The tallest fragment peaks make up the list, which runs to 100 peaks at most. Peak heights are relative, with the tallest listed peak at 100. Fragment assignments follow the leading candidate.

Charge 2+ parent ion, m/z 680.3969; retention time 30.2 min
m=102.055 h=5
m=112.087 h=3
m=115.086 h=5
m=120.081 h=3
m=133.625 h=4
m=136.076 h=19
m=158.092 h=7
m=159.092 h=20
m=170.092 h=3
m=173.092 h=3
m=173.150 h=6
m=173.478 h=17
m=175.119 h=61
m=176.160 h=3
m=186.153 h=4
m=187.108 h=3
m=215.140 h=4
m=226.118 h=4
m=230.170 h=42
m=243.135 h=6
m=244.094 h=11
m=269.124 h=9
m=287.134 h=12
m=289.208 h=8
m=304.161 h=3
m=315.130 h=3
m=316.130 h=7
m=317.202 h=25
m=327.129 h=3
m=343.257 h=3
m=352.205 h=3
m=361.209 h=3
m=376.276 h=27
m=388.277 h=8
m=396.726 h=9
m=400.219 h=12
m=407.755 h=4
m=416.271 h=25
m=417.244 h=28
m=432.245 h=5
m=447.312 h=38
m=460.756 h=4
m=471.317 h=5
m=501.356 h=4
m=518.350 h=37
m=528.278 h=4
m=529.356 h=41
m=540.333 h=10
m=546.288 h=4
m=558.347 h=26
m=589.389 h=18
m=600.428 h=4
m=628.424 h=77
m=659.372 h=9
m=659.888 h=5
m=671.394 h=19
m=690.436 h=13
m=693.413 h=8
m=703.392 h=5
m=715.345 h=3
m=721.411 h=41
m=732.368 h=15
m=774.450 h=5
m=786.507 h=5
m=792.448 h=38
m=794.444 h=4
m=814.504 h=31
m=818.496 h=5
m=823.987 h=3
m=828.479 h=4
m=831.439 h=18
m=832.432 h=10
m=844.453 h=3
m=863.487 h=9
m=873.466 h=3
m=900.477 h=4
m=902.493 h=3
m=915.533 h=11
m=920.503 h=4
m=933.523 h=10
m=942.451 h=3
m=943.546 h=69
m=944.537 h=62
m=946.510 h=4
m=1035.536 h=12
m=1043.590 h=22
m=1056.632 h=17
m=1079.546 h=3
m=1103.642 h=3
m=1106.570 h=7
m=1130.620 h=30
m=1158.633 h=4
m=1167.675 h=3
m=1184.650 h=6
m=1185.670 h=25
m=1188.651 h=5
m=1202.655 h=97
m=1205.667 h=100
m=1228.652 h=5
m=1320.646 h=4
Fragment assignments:
628.424 → b4
943.546 → b6
175.119 → y1
230.170 → tag ion
529.356 → b3
814.504 → b5
417.244 → y3
317.202 → b1
416.271 → b2
1185.670 → b8
1043.590 → y8
159.092 → Imm-W
671.394 → precursor-H2O^2+
831.439 → y6
1056.632 → b7
732.368 → y5
400.219 → y3-NH3
287.134 → y2-NH3
289.208 → a1
388.277 → a2
158.092 → y1-NH3
316.130 → int(WE)
243.135 → int(EL)
102.055 → Imm-E
786.507 → a5
501.356 → a3
546.288 → y4
600.428 → a4
528.278 → y4-H2O
215.140 → int(EL-CO)
715.345 → y5-NH3
112.087 → Imm-R-NH3
304.161 → y2
Proposed peptide: (tmt)-SVLVWELER (prob. 0.99)
Formula: C60[13C]4H103N14[15N]O17
Calculated mass: 1358.7761 Da
Mass error: +2.3 ppm
Bond coverage: 8 of 8
Order not fixed by the main ion series: none

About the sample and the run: The origin of the sample is Chlamydomonas reinhardtii. Digestion of the proteins employed trypsin. MS2 spectra: HCD, acquired on Orbitrap Fusion.